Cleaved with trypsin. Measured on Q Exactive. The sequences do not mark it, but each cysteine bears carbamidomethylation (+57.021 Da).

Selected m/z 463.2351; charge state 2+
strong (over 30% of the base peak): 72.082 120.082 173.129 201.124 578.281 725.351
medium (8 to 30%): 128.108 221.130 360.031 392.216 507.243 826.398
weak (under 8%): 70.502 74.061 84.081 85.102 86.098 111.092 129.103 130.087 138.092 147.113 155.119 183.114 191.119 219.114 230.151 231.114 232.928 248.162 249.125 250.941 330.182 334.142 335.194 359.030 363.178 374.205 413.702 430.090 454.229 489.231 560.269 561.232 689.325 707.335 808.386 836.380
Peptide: VTFADGSTK (prob. 99%)
PTMs: none; Precursor error: +0.4 ppm; Explained intensity: 87%; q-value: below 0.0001; Precursor neutral mass: 924.456 Da
Annotation: 147.113 is y(1); 248.162 is y(2); 335.194 is y(3); 392.216 is y(4); 507.243 is y(5); 578.281 is y(6); 725.351 is y(7); 363.178 is y(7)^2; 826.398 is y(8); 413.702 is y(8)^2; 201.124 is b(2); 129.103 is y(1)-H2O; 130.087 is y(1)-NH3; 230.151 is y(2)-H2O; 374.205 is y(4)-H2O; 489.231 is y(5)-H2O; 560.269 is y(6)-H2O; 707.335 is y(7)-H2O; 808.386 is y(8)-H2O; 183.114 is b(2)-H2O; 330.182 is b(3)-H2O; 173.129 is a(2); 454.229 is prec-H2O^2; 191.119 is internal FA-CO; 219.114 is internal FA; 221.130 is internal TF-CO; 231.114 is internal TF-H2O; 249.125 is internal TF; 334.142 is internal FAD; 72.082 is Imm-V; 74.061 is Imm-T; 84.081 is Imm-K-NH3; 120.082 is Imm-F